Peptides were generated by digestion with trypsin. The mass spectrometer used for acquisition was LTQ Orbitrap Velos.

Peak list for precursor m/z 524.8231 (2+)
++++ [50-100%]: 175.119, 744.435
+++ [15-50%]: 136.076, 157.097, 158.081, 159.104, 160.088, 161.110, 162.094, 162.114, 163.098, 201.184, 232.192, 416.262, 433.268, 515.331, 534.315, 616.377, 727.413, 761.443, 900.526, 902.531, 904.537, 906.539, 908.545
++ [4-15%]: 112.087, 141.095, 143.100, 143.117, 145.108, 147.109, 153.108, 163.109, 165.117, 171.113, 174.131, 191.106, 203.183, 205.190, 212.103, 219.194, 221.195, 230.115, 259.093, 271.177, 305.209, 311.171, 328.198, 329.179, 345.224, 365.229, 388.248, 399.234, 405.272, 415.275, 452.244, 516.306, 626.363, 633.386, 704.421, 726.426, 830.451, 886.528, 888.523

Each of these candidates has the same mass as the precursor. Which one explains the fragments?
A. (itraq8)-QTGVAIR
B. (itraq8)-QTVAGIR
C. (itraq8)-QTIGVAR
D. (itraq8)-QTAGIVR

Best fit: B

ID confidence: very strong, 99%
Fragment annotation:
y1 175.119
y6 616.377
y4 416.262
b1 433.268
y5 515.331
b5 761.443
b2 534.315
y3-NH3 328.198
y4-NH3 399.234
y3 345.224
p-NH3^2 516.306
b3 633.386
y2-NH3 271.177
b4 704.421
immonium R-NH3 112.087
internal TVAG 329.179
a1 405.272